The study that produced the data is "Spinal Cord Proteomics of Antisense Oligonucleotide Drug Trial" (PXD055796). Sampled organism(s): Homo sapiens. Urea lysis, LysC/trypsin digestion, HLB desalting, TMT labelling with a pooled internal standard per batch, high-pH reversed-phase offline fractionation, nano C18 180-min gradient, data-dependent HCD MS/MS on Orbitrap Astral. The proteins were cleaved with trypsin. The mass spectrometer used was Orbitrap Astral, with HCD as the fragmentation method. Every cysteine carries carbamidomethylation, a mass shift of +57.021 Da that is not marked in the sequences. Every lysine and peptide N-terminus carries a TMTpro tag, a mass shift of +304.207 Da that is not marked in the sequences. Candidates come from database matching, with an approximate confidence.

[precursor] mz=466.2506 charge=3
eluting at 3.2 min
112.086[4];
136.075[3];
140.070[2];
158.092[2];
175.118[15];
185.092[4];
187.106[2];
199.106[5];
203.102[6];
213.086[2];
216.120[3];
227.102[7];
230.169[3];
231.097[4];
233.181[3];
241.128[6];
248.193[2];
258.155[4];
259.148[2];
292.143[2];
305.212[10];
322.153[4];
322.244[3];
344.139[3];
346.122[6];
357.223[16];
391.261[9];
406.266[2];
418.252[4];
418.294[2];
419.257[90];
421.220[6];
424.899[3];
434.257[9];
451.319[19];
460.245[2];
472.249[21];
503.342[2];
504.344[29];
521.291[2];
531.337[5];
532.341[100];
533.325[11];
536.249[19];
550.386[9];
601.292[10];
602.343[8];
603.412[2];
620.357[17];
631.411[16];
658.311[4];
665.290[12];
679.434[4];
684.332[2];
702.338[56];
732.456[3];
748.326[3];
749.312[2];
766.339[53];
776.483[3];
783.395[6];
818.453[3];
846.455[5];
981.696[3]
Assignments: 175.118 y1 +R; 322.153 y2 +M(+15.99); 421.220 y3 +V; 536.249 y4 +D; 665.290 y5 +E; 766.339 y6 +T; 419.257 b1 +N; 532.341 b2 +L; 631.411 b3 +V; 732.456 b4 +T; 158.092 y1-NH3; 258.155 y2-CH4SO; 357.223 y3-CH4SO; 472.249 y4-CH4SO; 601.292 y5-CH4SO; 702.338 y6-CH4SO; 748.326 y6-H2O; 749.312 y6-NH3; 391.261 a1; 504.344 a2; 603.412 a3; 460.245 prec-H2O³⁺; 203.102 int(TE-CO); 213.086 int(TE-H2O); 231.097 int(TE); 346.122 int(TED); 112.086 immonium R-NH3; 305.212 intact tag
Top hit: NLVTEDVM(+15.99)R
Posterior probability: 99%
Mods: oxidation on M8
Molecular formula: C52[13C]7H102N14[15N]2O20S
Calculated monoisotopic mass: 1395.7353 Da
Share of listed intensity explained: 75%
Backbone bonds with an ion: 8 of 8
Protein: Glucose-6-phosphate isomerase (GPI, P06744)
Position in protein: 58-66
Order taken from the database: none